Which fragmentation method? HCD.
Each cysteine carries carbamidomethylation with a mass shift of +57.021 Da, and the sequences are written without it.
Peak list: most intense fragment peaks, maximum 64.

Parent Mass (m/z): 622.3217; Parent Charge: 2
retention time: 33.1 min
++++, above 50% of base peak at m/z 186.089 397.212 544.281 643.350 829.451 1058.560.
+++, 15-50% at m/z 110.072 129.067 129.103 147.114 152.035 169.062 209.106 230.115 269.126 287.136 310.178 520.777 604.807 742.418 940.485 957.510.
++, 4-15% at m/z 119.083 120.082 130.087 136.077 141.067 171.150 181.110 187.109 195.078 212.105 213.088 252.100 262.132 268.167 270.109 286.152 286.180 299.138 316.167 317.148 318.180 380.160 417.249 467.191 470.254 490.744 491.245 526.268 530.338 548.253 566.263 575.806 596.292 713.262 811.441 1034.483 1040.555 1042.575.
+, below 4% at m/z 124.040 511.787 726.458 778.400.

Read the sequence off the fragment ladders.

The precursor ion (m/z 622.3217, charge 2+) has a neutral mass of 1242.629 Da.

y series, read from the C-terminus, beginning at water plus a proton (19.018):
y1 147.114: +128.096 = K
y2 310.178: +163.064 = Y
y3 397.212: +87.034 = S
y4 544.281: +147.069 = F
y5 643.350: +99.069 = V
y6 742.418: +99.068 = V
y7 829.451: +87.033 = S
y8 957.510: +128.059 = Q
y9 1058.560: +101.050 = T
Last y -> MH+ (whole peptide): 185.08 = possibly A + N, or G + Q

Reading from the N-terminal end, the b series starts at a proton (1.007):
b2 186.089: +185.082 = possibly A + N, or G + Q
b3 287.136: +101.047 = T

Result: [185.082]TQSVVFSYK, incomplete where a mass is shown.

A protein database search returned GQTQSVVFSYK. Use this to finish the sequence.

GQ weighs 185.080, for the gap of 185.082.
Whole peptide: calculated 1242.624 Da, measured 1242.629.

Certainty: very strong, 99%
Annotation:
147.11  y1
310.18  y2
397.21  y3
544.28  y4
643.35  y5
742.42  y6
829.45  y7
957.51  y8
1058.56  y9
186.09  b2
287.14  b3
129.10  y1-H2O
130.09  y1-NH3
526.27  y4-H2O
811.44  y7-H2O
940.49  y8-NH3
470.25  y8-H2O++
1040.56  y9-H2O
520.78  y9-H2O++
169.06  b2-NH3
269.13  b3-H2O
270.11  b3-NH3
187.11  internal SV
212.11  internal QT-H2O
230.12  internal QT
268.17  internal SVV-H2O
286.18  internal SVV
299.14  internal TQS-H2O
317.15  internal TQS
120.08  imm(F)
136.08  imm(Y)